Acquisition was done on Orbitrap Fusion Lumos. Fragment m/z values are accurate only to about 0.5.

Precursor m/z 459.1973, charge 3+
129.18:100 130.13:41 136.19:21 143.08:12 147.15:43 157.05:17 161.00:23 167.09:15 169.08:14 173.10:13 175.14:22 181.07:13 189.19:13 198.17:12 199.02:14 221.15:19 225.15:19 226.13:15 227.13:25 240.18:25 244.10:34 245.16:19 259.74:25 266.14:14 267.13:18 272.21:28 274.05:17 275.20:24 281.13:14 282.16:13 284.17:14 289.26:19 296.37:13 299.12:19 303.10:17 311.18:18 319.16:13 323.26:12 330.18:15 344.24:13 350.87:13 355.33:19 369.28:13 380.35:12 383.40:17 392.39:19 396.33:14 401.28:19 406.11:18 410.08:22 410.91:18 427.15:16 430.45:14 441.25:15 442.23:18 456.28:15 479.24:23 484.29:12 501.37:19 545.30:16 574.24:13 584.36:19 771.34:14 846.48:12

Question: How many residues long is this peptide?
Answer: Peptide length = 11 residues.

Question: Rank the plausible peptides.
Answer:
* TSDQDFT[Phospho]PEKK, good
* TS[Phospho]DQDFTPEKK, speculative

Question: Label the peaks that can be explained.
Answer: 129.18: y1-H2O | 147.15: y1 | 275.20: y2 | 501.37: y4 | 274.05: b5++ | 189.19: b2

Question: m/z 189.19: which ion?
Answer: Peak m/z 189.19 -> b2: the first 2 residues (TS), charge 1+.

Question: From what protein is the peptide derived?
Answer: Hepatoma-derived growth factor-related protein 2 (Hdgfl2, Q3UMU9), residues 198 to 208.